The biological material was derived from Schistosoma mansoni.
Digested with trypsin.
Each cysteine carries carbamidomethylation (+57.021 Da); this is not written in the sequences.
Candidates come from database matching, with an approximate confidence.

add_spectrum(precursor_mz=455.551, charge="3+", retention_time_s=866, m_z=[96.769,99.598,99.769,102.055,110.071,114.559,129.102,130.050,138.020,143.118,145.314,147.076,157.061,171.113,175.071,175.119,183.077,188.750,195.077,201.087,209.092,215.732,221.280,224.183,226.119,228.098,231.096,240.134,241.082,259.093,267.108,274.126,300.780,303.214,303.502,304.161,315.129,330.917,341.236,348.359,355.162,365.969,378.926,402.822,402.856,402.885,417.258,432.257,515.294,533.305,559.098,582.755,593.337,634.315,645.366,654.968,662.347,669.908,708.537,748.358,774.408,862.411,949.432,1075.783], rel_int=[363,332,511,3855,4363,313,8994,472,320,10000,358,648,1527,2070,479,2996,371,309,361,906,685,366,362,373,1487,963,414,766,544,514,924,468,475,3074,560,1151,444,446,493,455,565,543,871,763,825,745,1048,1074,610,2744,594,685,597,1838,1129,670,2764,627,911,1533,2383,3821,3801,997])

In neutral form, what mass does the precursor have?
The calculation (m/z − 1.00728) × 3 returns 1363.631 Da.

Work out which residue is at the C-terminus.
It is arginine (R).

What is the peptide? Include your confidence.
GLSSASNNSEDKR
Assignment confidence: firm

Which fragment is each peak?
102.06: imm E; 143.12: a2; 171.11: b2; 175.12: y1; 240.13: b3-H2O; 303.21: y2; 634.32: y5; 748.36: y6; 949.43: y8